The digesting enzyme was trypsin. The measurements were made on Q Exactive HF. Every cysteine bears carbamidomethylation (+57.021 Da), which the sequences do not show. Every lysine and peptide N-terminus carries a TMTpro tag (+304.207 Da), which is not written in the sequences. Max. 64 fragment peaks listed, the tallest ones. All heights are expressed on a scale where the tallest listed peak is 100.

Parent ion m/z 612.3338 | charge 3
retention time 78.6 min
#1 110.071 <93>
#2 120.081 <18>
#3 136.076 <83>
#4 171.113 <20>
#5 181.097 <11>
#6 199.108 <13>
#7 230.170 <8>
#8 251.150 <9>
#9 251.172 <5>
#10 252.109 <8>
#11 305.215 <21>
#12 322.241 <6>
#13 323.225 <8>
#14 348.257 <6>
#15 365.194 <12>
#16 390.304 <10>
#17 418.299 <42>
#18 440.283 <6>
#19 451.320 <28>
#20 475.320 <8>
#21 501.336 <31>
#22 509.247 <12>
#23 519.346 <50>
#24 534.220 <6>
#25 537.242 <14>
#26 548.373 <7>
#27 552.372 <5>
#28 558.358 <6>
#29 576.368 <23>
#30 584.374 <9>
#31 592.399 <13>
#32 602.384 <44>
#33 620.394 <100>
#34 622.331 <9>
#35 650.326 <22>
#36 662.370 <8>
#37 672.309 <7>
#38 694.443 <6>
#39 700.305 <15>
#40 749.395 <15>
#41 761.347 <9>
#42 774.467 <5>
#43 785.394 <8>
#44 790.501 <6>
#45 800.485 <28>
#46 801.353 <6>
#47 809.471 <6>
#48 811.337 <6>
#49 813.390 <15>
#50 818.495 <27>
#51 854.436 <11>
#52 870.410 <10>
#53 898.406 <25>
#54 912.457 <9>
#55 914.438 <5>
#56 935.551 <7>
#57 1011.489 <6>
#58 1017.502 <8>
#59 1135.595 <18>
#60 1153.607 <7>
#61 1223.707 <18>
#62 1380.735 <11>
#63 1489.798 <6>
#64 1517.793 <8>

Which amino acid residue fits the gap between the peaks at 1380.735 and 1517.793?
Peak-to-peak difference 137.058; matches histidine (H), residue mass 137.059.

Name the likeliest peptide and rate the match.
LTTPTYGDLNHLVS - 0.99

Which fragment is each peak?
  110.071 immonium H
  136.076 immonium Y
  171.113 int TP-CO
  181.097 int TP-H2O
  199.108 int TP
  251.150 int HL
  252.109 int NH
  305.215 tag ion
  365.194 int LNH
  390.304 a1
  418.299 b1
  501.336 b2-H2O
  519.346 b2
  534.220 int PTYGD
  592.399 a3
  602.384 b3-H2O
  620.394 b3
  790.501 a5
  800.485 b5-H2O
  818.495 b5
  854.436 y8
  1017.502 y9
  1135.595 b8-H2O
  1153.607 b8
  1380.735 b10
  1489.798 a11
  1517.793 b11

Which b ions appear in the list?
b1, b2, b3, b5, b8, b10 and b11.